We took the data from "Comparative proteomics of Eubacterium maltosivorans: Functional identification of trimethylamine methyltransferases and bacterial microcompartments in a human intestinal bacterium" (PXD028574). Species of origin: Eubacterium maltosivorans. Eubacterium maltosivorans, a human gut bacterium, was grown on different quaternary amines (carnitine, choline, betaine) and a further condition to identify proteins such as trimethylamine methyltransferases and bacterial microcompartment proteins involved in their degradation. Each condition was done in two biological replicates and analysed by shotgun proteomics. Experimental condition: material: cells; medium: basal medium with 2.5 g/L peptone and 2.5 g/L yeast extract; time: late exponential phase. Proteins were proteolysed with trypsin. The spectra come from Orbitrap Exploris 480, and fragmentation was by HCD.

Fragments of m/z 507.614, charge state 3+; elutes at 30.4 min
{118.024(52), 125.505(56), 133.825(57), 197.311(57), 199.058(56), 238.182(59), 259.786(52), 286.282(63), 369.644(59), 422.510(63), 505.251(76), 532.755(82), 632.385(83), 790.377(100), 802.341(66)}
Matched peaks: 505.25 b4, 632.39 y6, 790.38 b7
First choice: RYANIGDVIVCAVK
Certainty: uncertain, 60%
Close rivals: none
Neutral mass: 1519.820 Da